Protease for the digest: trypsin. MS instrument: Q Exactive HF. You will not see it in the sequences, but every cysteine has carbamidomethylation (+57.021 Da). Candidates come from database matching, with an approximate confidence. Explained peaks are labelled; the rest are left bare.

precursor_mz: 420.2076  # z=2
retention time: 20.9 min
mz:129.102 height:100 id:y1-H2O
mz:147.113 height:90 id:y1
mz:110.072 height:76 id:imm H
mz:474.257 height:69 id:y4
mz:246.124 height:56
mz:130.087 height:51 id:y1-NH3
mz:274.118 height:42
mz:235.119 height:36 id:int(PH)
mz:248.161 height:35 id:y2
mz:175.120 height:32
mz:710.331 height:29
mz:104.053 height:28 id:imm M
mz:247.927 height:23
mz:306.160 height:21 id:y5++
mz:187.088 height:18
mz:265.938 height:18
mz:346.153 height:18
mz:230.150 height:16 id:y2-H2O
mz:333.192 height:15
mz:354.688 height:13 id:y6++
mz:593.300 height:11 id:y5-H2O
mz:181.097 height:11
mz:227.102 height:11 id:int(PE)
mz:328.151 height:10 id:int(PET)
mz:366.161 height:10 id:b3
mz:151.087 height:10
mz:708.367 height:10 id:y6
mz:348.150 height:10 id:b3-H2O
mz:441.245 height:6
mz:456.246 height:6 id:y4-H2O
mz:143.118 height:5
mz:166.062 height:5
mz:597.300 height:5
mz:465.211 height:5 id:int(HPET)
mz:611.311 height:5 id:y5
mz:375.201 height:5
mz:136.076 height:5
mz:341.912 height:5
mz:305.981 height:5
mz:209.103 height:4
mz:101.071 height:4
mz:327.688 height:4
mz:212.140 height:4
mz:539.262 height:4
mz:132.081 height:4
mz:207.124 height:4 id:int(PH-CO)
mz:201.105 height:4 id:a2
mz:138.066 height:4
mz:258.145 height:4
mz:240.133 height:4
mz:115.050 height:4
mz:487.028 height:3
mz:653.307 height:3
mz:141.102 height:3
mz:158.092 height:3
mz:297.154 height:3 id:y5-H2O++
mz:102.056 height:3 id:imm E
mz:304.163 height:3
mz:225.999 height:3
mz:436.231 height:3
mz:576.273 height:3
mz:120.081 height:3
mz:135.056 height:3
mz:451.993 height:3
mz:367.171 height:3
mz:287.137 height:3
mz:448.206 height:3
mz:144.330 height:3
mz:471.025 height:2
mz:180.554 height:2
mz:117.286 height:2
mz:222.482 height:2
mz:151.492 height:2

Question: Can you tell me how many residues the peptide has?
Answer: Peptide length = 7 residues.

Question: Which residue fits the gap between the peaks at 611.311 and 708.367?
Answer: The step is 97.056; proline (P) has residue mass 97.053 and matches it.

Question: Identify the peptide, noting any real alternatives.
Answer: MPHPETK (probable)

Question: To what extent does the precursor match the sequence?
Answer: Calculated m/z: 420.2076; error: -0.1 ppm.

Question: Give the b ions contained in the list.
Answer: b3.

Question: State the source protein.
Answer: Bifunctional 3'-phosphoadenosine 5'-phosphosulfate synthase 2 (PAPSS2, O95340), residues 517 to 523 (shared; other genes: 1).